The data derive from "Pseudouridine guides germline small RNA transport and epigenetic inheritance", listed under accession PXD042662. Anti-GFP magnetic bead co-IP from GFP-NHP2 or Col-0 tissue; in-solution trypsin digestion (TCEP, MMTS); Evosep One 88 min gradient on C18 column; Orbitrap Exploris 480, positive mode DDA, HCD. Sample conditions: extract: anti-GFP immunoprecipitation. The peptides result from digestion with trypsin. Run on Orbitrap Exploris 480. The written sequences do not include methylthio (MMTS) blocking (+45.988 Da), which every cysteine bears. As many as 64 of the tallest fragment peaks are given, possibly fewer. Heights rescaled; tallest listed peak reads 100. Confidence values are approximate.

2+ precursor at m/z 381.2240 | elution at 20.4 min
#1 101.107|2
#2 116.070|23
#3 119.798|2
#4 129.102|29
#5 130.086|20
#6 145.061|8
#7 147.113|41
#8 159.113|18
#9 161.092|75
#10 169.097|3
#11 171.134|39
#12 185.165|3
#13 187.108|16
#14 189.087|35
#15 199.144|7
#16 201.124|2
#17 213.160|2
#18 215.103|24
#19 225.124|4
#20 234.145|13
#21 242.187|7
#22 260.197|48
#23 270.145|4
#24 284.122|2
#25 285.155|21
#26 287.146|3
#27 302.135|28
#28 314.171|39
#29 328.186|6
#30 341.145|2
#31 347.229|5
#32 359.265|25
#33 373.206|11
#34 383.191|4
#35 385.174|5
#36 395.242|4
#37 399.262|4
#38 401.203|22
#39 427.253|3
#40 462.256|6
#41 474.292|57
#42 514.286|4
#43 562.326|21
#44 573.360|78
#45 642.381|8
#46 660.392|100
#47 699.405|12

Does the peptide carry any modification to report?
No, none.

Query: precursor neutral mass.
The expression (m/z − 1.00728) × 2 evaluates to 760.433 Da.

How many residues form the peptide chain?
A total of 7 residues.

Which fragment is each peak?
imm(K) at 101.107; y1-H2O at 129.102; y1-NH3 at 130.086; y1 at 147.113; internal-SV-CO at 159.113; a2 at 161.092; internal-SV-H2O at 169.097; internal-VL-CO at 185.165; internal-SV at 187.108; b2 at 189.087; internal-VL at 213.160; internal-VD at 215.103; y2-H2O at 242.187; y2 at 260.197; b3-H2O at 270.145; internal-SVD-H2O at 284.122; internal-SVD at 302.135; internal-VDV at 314.171; internal-DVL at 328.186; y3 at 359.265; b4-H2O at 385.174; internal-SVDV at 401.203; internal-VDVL at 427.253; y4 at 474.292; y5 at 573.360; y6-H2O at 642.381; y6 at 660.392

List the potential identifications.
TSVDVLK (0.99)

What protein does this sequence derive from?
Phospholipase D alpha 1 (PLDALPHA1, Q38882), residues 277 to 283 (not unique: other genes encoding it, 1).